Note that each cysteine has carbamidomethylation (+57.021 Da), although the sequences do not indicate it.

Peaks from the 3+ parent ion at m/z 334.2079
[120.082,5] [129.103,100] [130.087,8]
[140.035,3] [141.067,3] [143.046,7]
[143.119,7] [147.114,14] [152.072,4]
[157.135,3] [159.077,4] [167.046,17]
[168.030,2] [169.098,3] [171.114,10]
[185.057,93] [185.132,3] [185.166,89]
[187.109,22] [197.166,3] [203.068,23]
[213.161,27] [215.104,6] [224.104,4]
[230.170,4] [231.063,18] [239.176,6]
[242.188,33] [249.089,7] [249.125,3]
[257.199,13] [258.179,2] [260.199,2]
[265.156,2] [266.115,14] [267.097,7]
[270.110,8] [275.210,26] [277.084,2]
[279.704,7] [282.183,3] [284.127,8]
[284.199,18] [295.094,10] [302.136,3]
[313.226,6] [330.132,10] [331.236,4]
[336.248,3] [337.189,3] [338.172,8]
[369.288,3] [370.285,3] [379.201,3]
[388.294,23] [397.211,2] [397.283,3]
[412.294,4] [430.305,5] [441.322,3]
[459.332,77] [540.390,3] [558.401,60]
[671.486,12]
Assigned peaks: [(147.114, "y1"), (275.210, "y2"), (388.294, "y3"), (459.332, "y4"), (230.170, "y4(2+)"), (558.401, "y5"), (279.704, "y5(2+)"), (671.486, "y6"), (336.248, "y6(2+)"), (231.063, "b2"), (330.132, "b3"), (129.103, "y1-H2O"), (130.087, "y1-NH3"), (257.199, "y2-H2O"), (370.285, "y3-H2O"), (441.322, "y4-H2O"), (203.068, "a2"), (302.136, "a3"), (284.199, "int. IVA"), (313.226, "int. ALK"), (397.283, "int. IVAL"), (412.294, "int. VALK")]
Candidate: DDVIVALKK
Reliability: almost certain
Modifications: none; Chemical formula: C45H81N11O14; Monoisotopic mass: 999.5964 Da; Bonds covered: 7 of 8; From protein: tRNA wybutosine-synthesizing protein 3 homolog (TYW3, Q6IPR3); Residues: 83-91; Residues whose order the peaks leave open: none

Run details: Sample origin: Homo sapiens. Enzyme: trypsin. Fragmentation | HCD.